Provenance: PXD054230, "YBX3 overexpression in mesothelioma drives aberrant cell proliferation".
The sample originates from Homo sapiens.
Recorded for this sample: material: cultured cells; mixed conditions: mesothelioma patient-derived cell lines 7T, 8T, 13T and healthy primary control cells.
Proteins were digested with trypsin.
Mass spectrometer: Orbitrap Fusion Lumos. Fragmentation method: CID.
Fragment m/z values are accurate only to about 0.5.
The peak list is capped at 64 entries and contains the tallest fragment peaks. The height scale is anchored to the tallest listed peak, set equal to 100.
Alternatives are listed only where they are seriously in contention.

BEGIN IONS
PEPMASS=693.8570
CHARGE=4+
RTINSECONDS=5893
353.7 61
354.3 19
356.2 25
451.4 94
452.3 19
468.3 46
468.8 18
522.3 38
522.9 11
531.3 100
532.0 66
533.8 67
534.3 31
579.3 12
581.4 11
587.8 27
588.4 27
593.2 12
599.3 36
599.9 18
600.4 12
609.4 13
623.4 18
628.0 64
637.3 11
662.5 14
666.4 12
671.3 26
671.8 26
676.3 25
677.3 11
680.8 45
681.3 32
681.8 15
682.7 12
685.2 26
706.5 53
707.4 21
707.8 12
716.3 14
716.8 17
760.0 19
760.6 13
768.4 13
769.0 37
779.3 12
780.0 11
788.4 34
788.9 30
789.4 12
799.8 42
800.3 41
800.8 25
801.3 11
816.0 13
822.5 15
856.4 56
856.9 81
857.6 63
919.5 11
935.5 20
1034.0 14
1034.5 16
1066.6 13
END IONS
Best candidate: (tmtpro)-N(deam)GMTLLMMGSADALPEEPSAK(tmtpro)
Reliability: high
Modified residues: a TMTpro tag on the N-terminus, deamidation on N1 and a TMTpro tag on K21
Theoretical neutral mass: 2771.4041 Da
Precursor mass error: -1.9 ppm
Bonds covered: 13 of 20
Source protein: Ubiquitin carboxyl-terminal hydrolase 14 (USP14, P54578)
Position in protein: 65-85
Organism: Homo sapiens
Order not fixed by the main ion series: N1-L5, D12-A13, P15-E17
Peak annotations: 353.7 [y4²⁺]; 451.4 [y1]; 452.3 [y1 13C]; 522.3 [y2]; 531.3 [y7²⁺]; 609.4 [y3]; 662.5 [b10-H2O²⁺]; 671.3 [b10²⁺]; 680.8 [y10²⁺]; 706.5 [y4]; 707.4 [y4 13C]; 716.8 [y11²⁺]; 760.0 [y12²⁺]; 788.4 [y13²⁺]; 799.8 [b13²⁺]; 822.5 [b5]; 856.9 [b14²⁺]; 919.5 [y15²⁺]; 935.5 [b6]; 1034.0 [b17²⁺]; 1066.6 [b7]